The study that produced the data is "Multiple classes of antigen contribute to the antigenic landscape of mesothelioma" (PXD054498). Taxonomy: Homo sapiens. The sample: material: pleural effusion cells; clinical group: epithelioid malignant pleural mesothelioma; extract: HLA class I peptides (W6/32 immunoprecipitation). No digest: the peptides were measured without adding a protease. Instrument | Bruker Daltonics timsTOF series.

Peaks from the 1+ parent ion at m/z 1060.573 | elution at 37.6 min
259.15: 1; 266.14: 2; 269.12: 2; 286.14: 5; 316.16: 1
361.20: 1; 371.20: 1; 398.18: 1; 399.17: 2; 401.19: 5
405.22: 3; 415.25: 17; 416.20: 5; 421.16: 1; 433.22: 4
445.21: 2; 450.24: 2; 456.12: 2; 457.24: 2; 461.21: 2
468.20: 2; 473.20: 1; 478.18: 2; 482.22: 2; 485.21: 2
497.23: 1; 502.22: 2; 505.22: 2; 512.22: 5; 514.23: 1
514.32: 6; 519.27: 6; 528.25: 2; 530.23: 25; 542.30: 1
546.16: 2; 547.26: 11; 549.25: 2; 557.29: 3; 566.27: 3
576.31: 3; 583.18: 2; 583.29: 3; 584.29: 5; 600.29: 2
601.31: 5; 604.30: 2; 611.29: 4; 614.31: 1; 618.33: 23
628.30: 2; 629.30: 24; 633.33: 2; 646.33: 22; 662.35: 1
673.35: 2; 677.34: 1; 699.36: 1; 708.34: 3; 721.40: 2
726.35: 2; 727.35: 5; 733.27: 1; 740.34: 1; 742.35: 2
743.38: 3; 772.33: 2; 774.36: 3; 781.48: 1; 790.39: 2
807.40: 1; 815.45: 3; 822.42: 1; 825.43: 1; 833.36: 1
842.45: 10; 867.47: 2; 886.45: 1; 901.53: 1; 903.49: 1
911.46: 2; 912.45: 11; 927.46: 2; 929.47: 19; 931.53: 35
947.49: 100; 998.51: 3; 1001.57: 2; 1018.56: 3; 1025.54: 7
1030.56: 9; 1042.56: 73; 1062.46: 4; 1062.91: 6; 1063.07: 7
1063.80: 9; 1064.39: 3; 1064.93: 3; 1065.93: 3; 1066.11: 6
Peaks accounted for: 405.22: a3, 415.25: y4, 433.22: b3, 514.32: y5, 519.27: a4, 530.23: b4-NH3, 547.26: b4, 618.33: a5, 629.30: b5-NH3, 646.33: b5, 726.35: b6-NH3, 743.38: b6, 825.43: b7-NH3, 842.45: b7, 911.46: b8-H2O, 912.45: b8-NH3, 929.47: b8, 931.53: y8, 1042.56: prec-H2O
Possible peptides:
#1 ERFNVPVSL - almost certain
Mods: none
Calculated monoisotopic mass: 1059.5713 Da
Explained intensity: 49%
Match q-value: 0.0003
Neutral mass: 1059.566 Da